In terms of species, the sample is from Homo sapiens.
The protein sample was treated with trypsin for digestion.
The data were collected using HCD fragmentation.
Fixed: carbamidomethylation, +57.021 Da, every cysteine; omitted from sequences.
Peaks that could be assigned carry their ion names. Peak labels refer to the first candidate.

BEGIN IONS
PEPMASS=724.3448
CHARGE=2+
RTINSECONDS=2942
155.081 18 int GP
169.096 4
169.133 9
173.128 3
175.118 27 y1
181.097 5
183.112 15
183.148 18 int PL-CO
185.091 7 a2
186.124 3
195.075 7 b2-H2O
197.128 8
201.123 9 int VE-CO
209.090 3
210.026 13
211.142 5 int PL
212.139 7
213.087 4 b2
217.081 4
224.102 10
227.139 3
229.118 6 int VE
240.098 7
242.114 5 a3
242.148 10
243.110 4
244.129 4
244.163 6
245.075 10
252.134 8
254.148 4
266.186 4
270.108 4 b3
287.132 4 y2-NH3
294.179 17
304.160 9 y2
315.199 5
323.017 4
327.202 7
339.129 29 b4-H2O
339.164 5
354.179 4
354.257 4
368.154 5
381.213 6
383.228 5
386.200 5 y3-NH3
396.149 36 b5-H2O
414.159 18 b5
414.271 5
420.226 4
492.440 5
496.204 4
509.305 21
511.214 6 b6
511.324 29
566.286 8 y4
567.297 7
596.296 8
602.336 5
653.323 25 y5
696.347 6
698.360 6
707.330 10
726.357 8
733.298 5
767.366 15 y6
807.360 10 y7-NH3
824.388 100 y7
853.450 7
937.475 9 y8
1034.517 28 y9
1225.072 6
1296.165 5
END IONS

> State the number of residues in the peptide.
The peptide is 14 residues long.

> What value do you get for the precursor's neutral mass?
The neutral mass is 1446.675 Da, from (m/z − 1.00728) × 2.

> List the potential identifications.
1) [-17.0265]-QTGSGPLGNSYVER (confidence 0.99)

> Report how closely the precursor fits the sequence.
Theoretical m/z 724.3442; mass error +0.8 ppm.

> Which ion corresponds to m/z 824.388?
That peak, m/z 824.388, is y7: the last 7 residues (GNSYVER), charge 1+.